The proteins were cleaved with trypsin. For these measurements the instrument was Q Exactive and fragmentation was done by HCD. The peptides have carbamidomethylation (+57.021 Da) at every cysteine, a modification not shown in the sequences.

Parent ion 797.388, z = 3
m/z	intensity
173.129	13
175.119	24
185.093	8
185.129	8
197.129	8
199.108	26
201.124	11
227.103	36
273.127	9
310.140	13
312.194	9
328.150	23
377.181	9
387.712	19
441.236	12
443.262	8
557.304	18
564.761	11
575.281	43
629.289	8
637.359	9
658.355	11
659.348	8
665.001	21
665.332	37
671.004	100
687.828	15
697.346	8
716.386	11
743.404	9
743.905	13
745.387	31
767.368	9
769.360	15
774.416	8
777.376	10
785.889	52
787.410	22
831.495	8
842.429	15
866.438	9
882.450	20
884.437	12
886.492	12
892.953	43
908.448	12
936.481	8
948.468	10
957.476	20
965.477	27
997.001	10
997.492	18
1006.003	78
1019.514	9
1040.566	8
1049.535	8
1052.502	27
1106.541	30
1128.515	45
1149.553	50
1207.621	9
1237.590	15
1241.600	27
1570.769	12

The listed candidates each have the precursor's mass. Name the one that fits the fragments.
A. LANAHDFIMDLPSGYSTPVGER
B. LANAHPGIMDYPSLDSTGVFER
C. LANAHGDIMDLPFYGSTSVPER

Final answer: A, LANAHDFIMDLPSGYSTPVGER.

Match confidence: high
Annotated peaks: y1 = 175.119, b2 = 185.129, y5 = 557.304, b10^2+ = 564.761, y11^2+ = 575.281, y6 = 658.355, y7 = 745.387, b7 = 769.360, b8 = 882.450, y8 = 908.448, y9 = 965.477, y10 = 1052.502, b10 = 1128.515, y11 = 1149.553, b11 = 1241.600